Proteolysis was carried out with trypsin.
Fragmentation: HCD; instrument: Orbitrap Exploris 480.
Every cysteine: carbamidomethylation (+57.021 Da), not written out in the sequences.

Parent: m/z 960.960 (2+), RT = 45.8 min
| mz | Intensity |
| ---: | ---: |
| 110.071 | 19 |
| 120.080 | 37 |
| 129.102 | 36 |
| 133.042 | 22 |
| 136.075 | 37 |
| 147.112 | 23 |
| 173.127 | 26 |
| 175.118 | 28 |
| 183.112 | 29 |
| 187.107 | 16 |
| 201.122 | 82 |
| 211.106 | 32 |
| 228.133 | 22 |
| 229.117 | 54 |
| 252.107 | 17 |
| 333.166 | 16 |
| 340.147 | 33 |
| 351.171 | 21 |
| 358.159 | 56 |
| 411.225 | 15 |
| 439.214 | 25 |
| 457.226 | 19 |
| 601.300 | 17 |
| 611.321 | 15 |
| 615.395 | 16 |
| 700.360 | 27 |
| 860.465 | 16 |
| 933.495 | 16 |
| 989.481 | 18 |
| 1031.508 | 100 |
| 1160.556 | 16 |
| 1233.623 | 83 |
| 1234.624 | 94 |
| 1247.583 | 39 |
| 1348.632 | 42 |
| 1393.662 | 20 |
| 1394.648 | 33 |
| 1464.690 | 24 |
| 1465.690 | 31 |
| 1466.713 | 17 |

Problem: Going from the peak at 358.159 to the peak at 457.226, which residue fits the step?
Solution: Here the gap is 99.067, a match for valine (V) with its residue mass of 99.068.

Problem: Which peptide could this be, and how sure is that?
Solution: EVEVACPFENMGAQLVK (99%)

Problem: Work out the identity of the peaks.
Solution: 120.080 [Imm-F]; 129.102 [y1-H2O+]; 133.042 [Imm-C(cam)]; 147.112 [y1+]; 201.122 [a2+]; 211.106 [b2-H2O+]; 229.117 [b2+]; 340.147 [b3-H2O+]; 358.159 [b3+]; 439.214 [b4-H2O+]; 457.226 [b4+]; 860.465 [y8+]; 1233.623 [y11+]; 1234.624 [y11+ iso1]; 1393.662 [y12+]; 1464.690 [y13+]; 1465.690 [y13+ iso1]

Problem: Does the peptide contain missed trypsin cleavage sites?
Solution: None were missed.

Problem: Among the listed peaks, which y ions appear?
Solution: y1, y8, y11, y12 and y13.

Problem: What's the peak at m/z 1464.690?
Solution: Assignment for m/z 1464.690: y13+, i.e. the last 13 residues (ACPFENMGAQLVK), charge 1+.